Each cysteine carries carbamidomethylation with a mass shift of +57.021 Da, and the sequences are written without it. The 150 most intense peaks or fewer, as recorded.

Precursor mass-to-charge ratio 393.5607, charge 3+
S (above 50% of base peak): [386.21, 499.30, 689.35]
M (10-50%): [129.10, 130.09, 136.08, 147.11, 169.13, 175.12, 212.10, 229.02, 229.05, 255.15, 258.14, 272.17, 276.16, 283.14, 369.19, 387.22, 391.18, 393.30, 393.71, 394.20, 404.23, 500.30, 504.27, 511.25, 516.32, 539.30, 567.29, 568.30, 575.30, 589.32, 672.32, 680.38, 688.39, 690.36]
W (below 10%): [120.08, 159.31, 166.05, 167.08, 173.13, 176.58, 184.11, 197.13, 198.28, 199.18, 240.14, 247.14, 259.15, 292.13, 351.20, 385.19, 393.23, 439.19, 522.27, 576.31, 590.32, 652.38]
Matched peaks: y1 +R 175.12 | y2 +P 272.17 | y3 +N 386.21 | y4 +L 499.30 | b3 +KFQ 404.23 | b4 +Y 567.29 | b5 +L 680.38 | y2-NH3 255.15 | y3-NH3 369.19 | a4 539.30 | a5 652.38 | internal NP-CO 184.11 | internal NP 212.10 | internal QY 292.13 | F immonium 120.08 | Y immonium 136.08 | y3 isotope 387.22 | y4 isotope 500.30 | b4 isotope 568.30
Assignment: KFQYLLNPR [probable] or KFQYILNPR [unlikely]
Mods: none
Molecular formula: C56H87N15O13
Mass error: -0.4 ppm
Matched intensity: 46%
Backbone bonds with an ion: 6 of 8
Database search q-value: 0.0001
Order taken from the database: K1-Q3

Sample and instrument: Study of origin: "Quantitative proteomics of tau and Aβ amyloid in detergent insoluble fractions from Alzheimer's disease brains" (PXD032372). Source organism: Homo sapiens. Recorded for this sample: material: frontal cortex; clinical group: Alzheimer's disease. Proteins were cut into peptides with trypsin. Tandem mass spectra were obtained on Orbitrap Eclipse by means of HCD fragmentation.